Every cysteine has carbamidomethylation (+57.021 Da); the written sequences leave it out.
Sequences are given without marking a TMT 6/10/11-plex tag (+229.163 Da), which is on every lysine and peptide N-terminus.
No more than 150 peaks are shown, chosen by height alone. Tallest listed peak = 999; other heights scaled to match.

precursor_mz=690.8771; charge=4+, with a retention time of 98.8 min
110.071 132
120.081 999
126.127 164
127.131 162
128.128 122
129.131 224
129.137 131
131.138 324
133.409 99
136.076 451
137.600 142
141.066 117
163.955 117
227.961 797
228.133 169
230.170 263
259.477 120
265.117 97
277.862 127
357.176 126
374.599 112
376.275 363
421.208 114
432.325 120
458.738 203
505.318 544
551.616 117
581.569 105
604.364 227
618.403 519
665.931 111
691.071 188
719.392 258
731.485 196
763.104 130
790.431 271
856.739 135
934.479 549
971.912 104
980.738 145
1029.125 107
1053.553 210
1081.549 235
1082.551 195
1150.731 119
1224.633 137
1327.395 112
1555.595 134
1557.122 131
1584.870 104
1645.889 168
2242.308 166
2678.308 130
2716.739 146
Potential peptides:
  INFDASGFISGANIETYLLEK (confidence 90%)
PTMs: only the fixed ones | Chemical formula: C121[13C]8H200N26[15N]2O38 | Calculated mass: 2759.4787 Da | Precursor mass error: +0.2 ppm | Intensity explained: 59% | Observed mass: 2759.479 Da | Stretches of unproven order: I1-F3, S6-G7, I9-Y17
Fragment ions: 120.081 = F immonium | 126.127 = reporter | 127.131 = reporter | 128.128 = reporter | 129.131 = reporter | 129.137 = reporter | 131.138 = reporter | 136.076 = Y immonium | 228.133 = internal-NI | 230.170 = intact tag | 265.117 = internal-TY | 357.176 = internal-NIE | 376.275 = y1 | 505.318 = y2 | 604.364 = b3 | 618.403 = y3 | 719.392 = b4 | 731.485 = y4 | 790.431 = b5 | 934.479 = b7 | 1053.553 = a8 | 1081.549 = b8 | 1082.551 = b8+i

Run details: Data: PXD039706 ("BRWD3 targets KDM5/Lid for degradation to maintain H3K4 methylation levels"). Sample species: Drosophila melanogaster. Sample details: material: embryos; time: 18-24 h after egg laying; extract: anti-HA immunoprecipitation; mixed conditions: BRWD3-HA IP and Oregon-R control IP, 3 replicates each. Enzyme: trypsin. Measured on Orbitrap Fusion (HCD).